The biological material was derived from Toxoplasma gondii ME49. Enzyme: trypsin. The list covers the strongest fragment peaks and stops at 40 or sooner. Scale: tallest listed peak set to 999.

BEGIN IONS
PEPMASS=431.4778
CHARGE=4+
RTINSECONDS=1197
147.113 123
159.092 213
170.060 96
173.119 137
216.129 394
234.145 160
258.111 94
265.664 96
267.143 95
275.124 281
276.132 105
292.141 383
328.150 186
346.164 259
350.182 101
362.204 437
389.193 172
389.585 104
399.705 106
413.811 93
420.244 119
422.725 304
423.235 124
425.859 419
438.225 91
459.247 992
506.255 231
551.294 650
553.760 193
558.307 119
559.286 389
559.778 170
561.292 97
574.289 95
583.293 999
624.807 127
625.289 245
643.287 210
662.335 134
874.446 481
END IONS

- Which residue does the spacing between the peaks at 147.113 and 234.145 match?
  The peaks are 87.032 apart, matching serine (S) with residue mass 87.032.

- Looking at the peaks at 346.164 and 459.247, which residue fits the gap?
  For a gap of 113.083, the match is leucine or isoleucine (L/I), with residue mass 113.084.

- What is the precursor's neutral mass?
  1721.882 Da, from (m/z − 1.00728) × 4.

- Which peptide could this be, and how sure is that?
  #1 HHALVPGHPGNMLGASK [confident]

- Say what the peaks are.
  147.113 [y1]; 234.145 [y2]; 275.124 [b2]; 292.141 [int. PGH]; 328.150 [b3-H2O]; 346.164 [b3]; 362.204 [y4]; 389.193 [int. PGHP]; 459.247 [b4]; 506.255 [y10++]; 559.286 [b11++]; 574.289 [y12-H2O++]; 583.293 [y12++]; 624.807 [b12++]; 874.446 [y9]

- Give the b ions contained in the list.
  b2, b3, b4, b11 and b12.

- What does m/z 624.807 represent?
  The peak at m/z 624.807 is assigned to b12++, which represents the first 12 residues (HHALVPGHPGNM), charge 2+.

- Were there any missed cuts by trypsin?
  None were missed.